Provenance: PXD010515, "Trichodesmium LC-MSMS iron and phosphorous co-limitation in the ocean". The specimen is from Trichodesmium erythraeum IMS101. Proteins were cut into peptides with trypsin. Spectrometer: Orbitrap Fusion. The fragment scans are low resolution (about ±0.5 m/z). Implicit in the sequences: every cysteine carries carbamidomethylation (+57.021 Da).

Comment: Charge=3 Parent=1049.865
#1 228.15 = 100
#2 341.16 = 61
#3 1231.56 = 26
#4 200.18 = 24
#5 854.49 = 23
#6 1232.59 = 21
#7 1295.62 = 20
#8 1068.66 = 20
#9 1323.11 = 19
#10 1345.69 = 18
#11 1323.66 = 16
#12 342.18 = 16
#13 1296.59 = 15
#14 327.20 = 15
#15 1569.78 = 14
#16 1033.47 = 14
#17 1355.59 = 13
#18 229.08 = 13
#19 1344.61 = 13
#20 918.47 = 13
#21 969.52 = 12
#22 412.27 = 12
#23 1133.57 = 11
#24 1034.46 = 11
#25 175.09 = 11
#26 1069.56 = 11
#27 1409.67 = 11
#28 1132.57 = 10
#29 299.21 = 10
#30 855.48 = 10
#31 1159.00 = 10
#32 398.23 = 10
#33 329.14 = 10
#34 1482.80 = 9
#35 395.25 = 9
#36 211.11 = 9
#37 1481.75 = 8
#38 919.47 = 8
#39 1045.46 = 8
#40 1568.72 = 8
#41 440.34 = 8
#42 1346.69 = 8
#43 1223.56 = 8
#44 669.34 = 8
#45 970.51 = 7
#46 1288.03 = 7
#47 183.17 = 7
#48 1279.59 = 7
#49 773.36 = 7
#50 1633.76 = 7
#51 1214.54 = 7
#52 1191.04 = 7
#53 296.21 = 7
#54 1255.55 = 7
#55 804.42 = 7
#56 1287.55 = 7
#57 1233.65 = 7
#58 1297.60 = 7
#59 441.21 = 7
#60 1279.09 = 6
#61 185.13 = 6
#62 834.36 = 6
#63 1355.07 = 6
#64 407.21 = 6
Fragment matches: 175.09 y1; 804.42 y7; 918.47 y8; 1033.47 y9; 1132.57 y10; 1295.62 y11; 773.36 y13²⁺; 1045.46 y18²⁺; 1191.04 y20²⁺; 1355.07 y23²⁺; 228.15 b2; 341.16 b3; 440.34 b4; 1345.69 y23-H2O²⁺; 211.11 b2-NH3; 200.18 a2; 412.27 a4; 919.47 y8+i; 1034.46 y9+i; 1296.59 y11+i
Proposed peptides:
1. INLVAQEYQDVELSHLYVDNAAM(ox)QLVR - 0.99
Modifications: oxidation on M23; Formula: C138H219N37O45S; Theoretical neutral mass: 3146.5706 Da; Bond coverage: 12 of 26; From protein: 3-isopropylmalate dehydrogenase (leuB, Q10WI3); Organism: Trichodesmium erythraeum; Order not fixed by the main ion series: I1-N2, A5-E7, Y8-Q9, D10-S14, H15-L16, A21-V26